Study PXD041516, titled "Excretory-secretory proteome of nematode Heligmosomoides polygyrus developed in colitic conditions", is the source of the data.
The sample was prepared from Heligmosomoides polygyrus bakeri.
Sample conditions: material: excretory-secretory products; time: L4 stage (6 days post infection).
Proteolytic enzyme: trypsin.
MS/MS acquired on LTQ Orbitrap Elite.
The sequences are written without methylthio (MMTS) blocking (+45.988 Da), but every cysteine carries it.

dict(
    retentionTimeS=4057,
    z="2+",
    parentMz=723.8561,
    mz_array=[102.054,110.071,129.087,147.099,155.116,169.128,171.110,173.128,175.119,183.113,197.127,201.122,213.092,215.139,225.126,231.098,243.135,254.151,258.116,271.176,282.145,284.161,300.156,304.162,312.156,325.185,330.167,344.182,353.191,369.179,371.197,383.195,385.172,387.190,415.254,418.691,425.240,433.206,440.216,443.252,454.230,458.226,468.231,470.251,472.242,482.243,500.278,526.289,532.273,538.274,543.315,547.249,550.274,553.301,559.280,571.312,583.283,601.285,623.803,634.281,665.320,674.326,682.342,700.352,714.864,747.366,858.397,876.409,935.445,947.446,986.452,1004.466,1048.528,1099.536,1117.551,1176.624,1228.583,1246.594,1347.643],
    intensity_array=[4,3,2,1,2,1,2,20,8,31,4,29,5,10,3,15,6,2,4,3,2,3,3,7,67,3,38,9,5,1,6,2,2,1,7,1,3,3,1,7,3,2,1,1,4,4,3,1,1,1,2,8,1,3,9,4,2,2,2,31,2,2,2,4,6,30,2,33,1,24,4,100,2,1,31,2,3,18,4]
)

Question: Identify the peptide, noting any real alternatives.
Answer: VTELGAELSNEER - high, 99%

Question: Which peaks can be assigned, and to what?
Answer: 102.054 (imm E); 173.128 (a2); 175.119 (y1); 183.113 (b2-H2O); 201.122 (b2); 215.139 (internal EL-CO); 225.126 (internal EL-H2O); 231.098 (internal TE); 243.135 (internal EL); 282.145 (internal ELG-H2O); 300.156 (internal ELG); 304.162 (y2); 312.156 (b3-H2O); 330.167 (b3); 344.182 (internal TEL); 371.197 (internal ELGA); 415.254 (a4); 425.240 (b4-H2O); 433.206 (y3); 443.252 (b4); 500.278 (b5); 543.315 (a6); 547.249 (y4); 550.274 (y10-H2O++); 553.301 (b6-H2O); 559.280 (y10++); 571.312 (b6); 623.803 (y11++); 634.281 (y5); 665.320 (y12-H2O++); 674.326 (y12++); 682.342 (b7-H2O); 700.352 (b7); 747.366 (y6); 858.397 (y7-H2O); 876.409 (y7); 947.446 (y8); 986.452 (y9-H2O); 1004.466 (y9); 1099.536 (y10-H2O); 1117.551 (y10); 1228.583 (y11-H2O); 1246.594 (y11); 1347.643 (y12)

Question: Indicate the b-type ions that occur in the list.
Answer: b2, b3, b4, b5, b6 and b7.

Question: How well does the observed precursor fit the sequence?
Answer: The calculated m/z is 723.8572, so the error is -1.5 ppm.

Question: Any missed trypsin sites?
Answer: Zero.

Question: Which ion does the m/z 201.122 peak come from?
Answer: Peak at m/z 201.122, assigned b2: the first 2 residues (VT), charge 1+.